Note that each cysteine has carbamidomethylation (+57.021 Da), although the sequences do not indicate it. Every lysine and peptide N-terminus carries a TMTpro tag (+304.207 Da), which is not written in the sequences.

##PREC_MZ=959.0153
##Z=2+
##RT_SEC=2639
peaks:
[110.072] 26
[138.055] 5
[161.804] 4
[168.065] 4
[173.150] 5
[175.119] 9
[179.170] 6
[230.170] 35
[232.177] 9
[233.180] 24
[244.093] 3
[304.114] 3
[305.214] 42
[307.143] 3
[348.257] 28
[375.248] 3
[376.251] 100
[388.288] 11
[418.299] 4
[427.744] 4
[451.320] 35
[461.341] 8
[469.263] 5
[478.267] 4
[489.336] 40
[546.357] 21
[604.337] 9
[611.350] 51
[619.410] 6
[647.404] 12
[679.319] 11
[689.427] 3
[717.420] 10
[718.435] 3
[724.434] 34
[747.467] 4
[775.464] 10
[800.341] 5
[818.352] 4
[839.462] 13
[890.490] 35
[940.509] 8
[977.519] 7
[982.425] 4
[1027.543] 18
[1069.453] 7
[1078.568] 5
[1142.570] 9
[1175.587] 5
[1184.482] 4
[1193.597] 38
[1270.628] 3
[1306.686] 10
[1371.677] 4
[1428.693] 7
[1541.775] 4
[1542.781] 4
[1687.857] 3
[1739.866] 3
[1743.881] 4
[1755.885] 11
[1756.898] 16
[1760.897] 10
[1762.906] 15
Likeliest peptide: ALGTQDSTDICK (confidence 0.99)
Modifications: only the fixed ones
Calculated monoisotopic mass: 1916.0170 Da
Intensity explained: 67%
Measured neutral mass: 1916.016 Da
Specificity: one end was not made by the enzyme
Residues the ladder does not order: none
Annotated peaks:
244.093,int QD
304.114,int DST
305.214,cleaved tag
348.257,a1
376.251,b1
451.320,y1
461.341,a2
489.336,b2
546.357,b3
611.350,y2
619.410,a4
647.404,b4
724.434,y3
747.467,a5
775.464,b5
839.462,y4
890.490,b6
940.509,y5
977.519,b7
1027.543,y6
1078.568,b8
1142.570,y7
1175.587,b9-H2O
1193.597,b9
1270.628,y8
1306.686,b10
1371.677,y9
1428.693,y10
1541.775,y11
1542.781,y11 iso1

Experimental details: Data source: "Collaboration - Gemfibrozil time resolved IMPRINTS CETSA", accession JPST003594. Sample origin: Homo sapiens. The sample: strain: PC3; fraction: 8. Proteolysis: trypsin. MS/MS on Q Exactive, fragmentation by HCD.